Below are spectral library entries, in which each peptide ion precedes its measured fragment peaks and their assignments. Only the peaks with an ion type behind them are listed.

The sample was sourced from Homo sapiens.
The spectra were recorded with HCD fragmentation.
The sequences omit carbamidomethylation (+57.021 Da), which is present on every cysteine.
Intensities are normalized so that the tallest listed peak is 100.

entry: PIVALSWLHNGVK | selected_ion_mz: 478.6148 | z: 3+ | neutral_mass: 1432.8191
110.072 : 5 = imm H
129.103 : 11 = y1-H2O
130.087 : 10 = y1-NH3
143.118 : 7 = int(VA-CO)
147.113 : 13 = y1
157.134 : 6 = int(AL-CO)
159.092 : 18 = imm W
171.114 : 14 = int(VA)
183.150 : 100 = a2
185.129 : 3 = int(AL)
185.166 : 5 = int(IV-CO)
201.124 : 3 = int(LS)
211.145 : 40 = b2
213.161 : 4 = int(IV)
252.110 : 3 = int(HN)
272.162 : 2 = int(ALS)
274.120 : 3 = int(SW)
277.658 : 2 = y5++
284.198 : 9 = int(IVA)
303.205 : 4 = y3
310.214 : 13 = b3
371.232 : 2 = int(VALS)
381.251 : 8 = b4
400.222 : 2 = y4-NH3
408.202 : 4 = int(HNGV)
417.247 : 13 = y4
494.336 : 5 = b5
527.299 : 4 = y9++
537.283 : 3 = y5-NH3
554.307 : 37 = y5
562.817 : 5 = y10++
581.367 : 5 = b6
612.351 : 14 = y11++
667.391 : 22 = y6
853.471 : 13 = y7
940.503 : 21 = y8
1053.594 : 6 = y9
//
Reliability: 99%